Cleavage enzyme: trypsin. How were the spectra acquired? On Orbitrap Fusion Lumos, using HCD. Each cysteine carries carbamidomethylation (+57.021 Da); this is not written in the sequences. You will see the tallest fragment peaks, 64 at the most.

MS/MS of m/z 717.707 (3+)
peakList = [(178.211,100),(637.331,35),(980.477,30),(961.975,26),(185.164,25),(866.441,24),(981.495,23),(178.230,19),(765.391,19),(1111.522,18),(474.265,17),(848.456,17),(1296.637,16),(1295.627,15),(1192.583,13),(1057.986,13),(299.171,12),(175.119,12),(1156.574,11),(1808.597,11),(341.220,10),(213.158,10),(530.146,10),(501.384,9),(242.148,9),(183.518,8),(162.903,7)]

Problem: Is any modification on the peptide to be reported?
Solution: Yes. The peptide carries the following: a diglycine remnant of ubiquitin on K6.

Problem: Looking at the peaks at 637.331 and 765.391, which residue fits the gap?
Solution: A residue mass of 128.059, that of glutamine (Q), matches the observed gap of 128.060.

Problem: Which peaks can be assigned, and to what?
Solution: {"175.119": "y1", "185.164": "a2", "213.158": "b2", "242.148": "int. IQ", "341.220": "b3", "474.265": "y4", "637.331": "y5", "765.391": "y6", "866.441": "y7", "980.477": "y8", "1111.522": "y9", "1295.627": "y11", "1296.637": "y11 iso1"}

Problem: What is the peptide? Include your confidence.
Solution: {"VIQCLK(gg)ALMNTQYGLER": 0.99}

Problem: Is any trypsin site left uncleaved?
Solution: None present.

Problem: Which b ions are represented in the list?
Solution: b2 and b3.

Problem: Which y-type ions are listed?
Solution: y1, y4, y5, y6, y7, y8, y9 and y11.